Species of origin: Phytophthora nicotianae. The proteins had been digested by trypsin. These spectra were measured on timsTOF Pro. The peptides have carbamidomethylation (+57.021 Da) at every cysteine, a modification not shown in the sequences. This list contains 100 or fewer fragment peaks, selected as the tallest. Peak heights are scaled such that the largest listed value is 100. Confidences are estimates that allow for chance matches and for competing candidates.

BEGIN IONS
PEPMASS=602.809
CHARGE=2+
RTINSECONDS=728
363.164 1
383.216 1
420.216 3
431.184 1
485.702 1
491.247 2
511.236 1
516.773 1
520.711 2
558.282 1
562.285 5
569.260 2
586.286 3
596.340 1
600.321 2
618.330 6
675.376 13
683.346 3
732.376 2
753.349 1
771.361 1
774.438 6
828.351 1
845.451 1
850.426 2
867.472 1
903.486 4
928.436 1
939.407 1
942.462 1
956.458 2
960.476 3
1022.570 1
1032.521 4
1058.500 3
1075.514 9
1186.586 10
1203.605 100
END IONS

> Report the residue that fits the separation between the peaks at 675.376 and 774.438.
Difference 99.062, in line with valine (V) (residue mass 99.068).

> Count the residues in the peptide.
Number of residues: 12.

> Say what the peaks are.
y7 (675.38), y8 (774.44), y6 (562.29), y9 (903.49), y10 (1032.52), b11 (1058.50), y4 (420.22), y5 (491.25), b4 (431.18), y10(2+) (516.77)

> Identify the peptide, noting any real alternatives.
TAEEVIAAGSEK
Est. probability: 99%
Runners-up: none found
Probable second peptide in the scan: KDDLNPSWTK [z=2] - b5 (586.29), y5 (618.33), y6 (732.38), y7 (845.45), b8 (956.46), y9 (1075.51)